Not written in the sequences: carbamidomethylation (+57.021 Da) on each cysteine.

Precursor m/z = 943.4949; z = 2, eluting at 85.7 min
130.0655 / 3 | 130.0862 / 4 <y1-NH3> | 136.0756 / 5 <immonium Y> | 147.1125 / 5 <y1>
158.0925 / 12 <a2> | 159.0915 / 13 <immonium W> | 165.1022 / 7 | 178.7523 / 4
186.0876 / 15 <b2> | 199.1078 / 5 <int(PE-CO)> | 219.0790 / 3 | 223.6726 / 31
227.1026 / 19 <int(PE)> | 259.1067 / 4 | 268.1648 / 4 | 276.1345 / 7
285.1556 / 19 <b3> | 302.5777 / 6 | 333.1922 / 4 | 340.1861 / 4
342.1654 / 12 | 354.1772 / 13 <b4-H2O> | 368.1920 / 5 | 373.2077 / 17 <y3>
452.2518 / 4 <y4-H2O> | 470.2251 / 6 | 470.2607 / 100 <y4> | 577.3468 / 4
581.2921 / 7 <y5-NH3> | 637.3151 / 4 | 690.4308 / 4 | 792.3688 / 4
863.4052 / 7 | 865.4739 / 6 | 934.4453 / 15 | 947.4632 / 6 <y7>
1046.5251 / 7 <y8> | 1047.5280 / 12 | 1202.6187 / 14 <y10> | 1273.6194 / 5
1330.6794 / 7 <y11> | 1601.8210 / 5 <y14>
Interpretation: NAVSLAQGVVYWQPPEK 99%
Formula: C87H132N22O25 | Error: +1.0 ppm | Intensity explained: 63% | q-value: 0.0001 | Protein match: Aspartate aminotransferase (KK1_013742, A0A151SU34) | Position in protein: 31-47 | Precursor neutral mass: 1884.975 Da | Stretches of unproven order: N1-A2, S4-A6, G8-V9, Y11-Q13, P15-E16

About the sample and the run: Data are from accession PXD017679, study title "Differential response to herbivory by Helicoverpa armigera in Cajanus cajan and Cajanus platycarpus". This one is from Cajanus cajan. Peptides were generated by digestion with trypsin. Analysis was carried out on Q Exactive HF.